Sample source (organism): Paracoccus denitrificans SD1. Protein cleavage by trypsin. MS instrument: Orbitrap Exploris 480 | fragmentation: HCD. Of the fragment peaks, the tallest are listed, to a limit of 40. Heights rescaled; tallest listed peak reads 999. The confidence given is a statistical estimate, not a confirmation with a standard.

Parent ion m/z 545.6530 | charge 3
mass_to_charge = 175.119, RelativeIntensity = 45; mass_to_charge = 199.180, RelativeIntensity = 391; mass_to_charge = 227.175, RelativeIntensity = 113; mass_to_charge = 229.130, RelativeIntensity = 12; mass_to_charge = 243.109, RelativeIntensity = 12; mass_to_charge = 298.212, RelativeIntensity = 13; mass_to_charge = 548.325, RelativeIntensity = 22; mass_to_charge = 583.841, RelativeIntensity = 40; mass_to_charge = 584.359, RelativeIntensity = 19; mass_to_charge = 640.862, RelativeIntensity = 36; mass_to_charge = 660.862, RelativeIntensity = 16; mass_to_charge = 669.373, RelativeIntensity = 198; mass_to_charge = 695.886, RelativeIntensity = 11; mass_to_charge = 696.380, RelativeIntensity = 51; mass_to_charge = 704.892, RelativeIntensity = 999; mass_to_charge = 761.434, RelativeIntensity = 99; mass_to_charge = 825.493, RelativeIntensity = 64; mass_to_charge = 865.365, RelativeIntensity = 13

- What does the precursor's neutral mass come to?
  Multiplying (m/z − 1.00728) by 3 gives a neutral mass of 1633.937 Da.

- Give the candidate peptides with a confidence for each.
  1. LIAGNANRPLANAIAR | 0.99

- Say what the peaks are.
  704.89 is y14²⁺, 199.18 is a2, 669.37 is y13²⁺, 227.18 is b2, 761.43 is y15²⁺, 825.49 is y8, 696.38 is y14-NH3²⁺, 175.12 is y1, 583.84 is y11²⁺, 640.86 is y12²⁺, 548.33 is y10²⁺, 660.86 is y13-NH3²⁺, 298.21 is b3, 229.13 is y2-NH3, 243.11 is int(AGN)

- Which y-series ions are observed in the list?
  y1, y8, y10, y11, y12, y13, y14 and y15.

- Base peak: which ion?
  It is y14²⁺ at m/z 704.892: the last 14 residues (AGNANRPLANAIAR), charge 2+.

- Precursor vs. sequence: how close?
  Taking 545.6532 as the calculated m/z, the error equals -0.3 ppm.

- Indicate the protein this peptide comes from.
  Ribose-phosphate pyrophosphokinase (prs, A1B8P5), residues 9 to 24.